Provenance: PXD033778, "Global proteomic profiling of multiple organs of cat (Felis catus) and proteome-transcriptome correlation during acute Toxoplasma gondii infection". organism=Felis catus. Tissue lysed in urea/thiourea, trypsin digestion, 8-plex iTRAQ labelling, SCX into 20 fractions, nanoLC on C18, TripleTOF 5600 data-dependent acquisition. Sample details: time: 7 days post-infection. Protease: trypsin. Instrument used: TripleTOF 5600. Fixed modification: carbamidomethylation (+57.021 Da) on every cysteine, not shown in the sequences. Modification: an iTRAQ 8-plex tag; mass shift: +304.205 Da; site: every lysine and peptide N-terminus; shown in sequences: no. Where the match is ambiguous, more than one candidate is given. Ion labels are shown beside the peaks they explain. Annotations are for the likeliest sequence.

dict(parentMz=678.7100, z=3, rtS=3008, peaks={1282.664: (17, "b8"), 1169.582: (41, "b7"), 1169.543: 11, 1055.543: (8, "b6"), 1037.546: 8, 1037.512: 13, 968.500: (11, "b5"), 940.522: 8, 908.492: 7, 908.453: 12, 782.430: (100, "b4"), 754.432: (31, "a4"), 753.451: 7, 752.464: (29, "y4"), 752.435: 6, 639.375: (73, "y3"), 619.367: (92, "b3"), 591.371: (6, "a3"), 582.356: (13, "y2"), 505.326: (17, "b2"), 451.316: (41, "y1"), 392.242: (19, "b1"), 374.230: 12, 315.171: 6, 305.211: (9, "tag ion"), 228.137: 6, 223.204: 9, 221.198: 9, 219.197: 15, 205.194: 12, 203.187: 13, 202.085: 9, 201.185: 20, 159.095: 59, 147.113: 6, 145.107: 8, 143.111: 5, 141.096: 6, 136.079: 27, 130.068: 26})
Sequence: SLNYWSNLLGMK
Estimated probability: 99%
Formula: C79[13C]14H148N22[15N]2O24S
Mass error: -7.3 ppm
Matched intensity: 61%
Bond coverage: 11 of 11
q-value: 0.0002
Protein match: VOC domain-containing protein (CALB2, A0ABI8ANG1)
Location: 158-169
Taxon: Felis catus
Neutral mass: 2033.108 Da
Residues whose order the peaks leave open: none